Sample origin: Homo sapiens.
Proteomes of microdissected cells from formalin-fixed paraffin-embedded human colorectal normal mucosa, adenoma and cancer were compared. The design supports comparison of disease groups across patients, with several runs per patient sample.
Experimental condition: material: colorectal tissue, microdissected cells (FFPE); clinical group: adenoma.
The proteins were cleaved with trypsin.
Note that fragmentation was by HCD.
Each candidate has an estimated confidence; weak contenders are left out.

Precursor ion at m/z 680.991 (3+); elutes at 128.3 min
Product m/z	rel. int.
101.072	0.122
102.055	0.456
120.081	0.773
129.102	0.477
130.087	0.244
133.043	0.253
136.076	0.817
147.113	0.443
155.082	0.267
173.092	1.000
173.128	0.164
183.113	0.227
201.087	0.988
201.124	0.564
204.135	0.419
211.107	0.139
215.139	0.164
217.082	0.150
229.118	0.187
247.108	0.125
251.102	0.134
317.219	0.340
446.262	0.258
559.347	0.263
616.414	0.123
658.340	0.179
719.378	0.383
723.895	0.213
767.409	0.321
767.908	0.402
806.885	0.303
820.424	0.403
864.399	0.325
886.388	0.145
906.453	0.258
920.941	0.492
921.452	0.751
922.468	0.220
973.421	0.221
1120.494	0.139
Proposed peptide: AEIDARN(deam)DSFTTC(cam)IELGK (0.99)
Chemical formula: C85H137N23O33S; Intensity explained: 66%; Backbone bonds with an ion: 13 of 17; Source protein: Spectrin beta chain, non-erythrocytic 1 (SPTBN1, Q01082); Protein's organism: Homo sapiens; Precursor neutral mass: 2039.951 Da; Order not fixed by the main ion series: A1-E2, A5-D8
Peak labels: 102.055: immonium E, 120.081: immonium F, 129.102: y1-H2O, 130.087: y1-NH3, 133.043: immonium C(cam), 147.113: y1, 173.092: a2, 201.087: b2, 201.124: int. ID-CO, 204.135: y2, 229.118: int. ID, 317.219: y3, 446.262: y4, 559.347: y5, 719.378: y6, 806.885: y14++, 820.424: y7, 864.399: y15++, 886.388: b8, 920.941: y16++, 973.421: b9, 1120.494: b10